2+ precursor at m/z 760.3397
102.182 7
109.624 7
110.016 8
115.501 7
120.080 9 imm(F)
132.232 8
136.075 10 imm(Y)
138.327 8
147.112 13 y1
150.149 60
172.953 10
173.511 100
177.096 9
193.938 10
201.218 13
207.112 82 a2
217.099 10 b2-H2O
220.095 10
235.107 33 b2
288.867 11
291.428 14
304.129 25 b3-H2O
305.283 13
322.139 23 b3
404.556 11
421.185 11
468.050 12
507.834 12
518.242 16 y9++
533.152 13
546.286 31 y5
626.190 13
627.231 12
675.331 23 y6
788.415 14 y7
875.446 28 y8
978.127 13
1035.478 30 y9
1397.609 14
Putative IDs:
1. SFSYC(cam)SLEGENVK [near certain]
Modifications: carbamidomethylation on C5
Theoretical neutral mass: 1518.6661 Da
Mass error: -0.8 ppm
Backbone bonds with an ion: 8 of 12
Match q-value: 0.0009
Specificity: one end was not made by the enzyme
Order taken from the database: S1-F2, G9-V12

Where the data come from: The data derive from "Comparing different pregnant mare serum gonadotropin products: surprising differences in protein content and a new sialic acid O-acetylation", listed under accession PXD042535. The sample is from Equus caballus. 50 µg of each product digested by modified FASP (3K MWCO filter, DTT reduction, iodoacetamide alkylation) with trypsin or GluC for 16 h, C18 ZipTip desalting; LC-MS/MS on Q Exactive. Experimental condition: material: pregnant mare serum gonadotropin product; product: company C. The protease here was trypsin. The mass spectrometer used for acquisition was Q Exactive.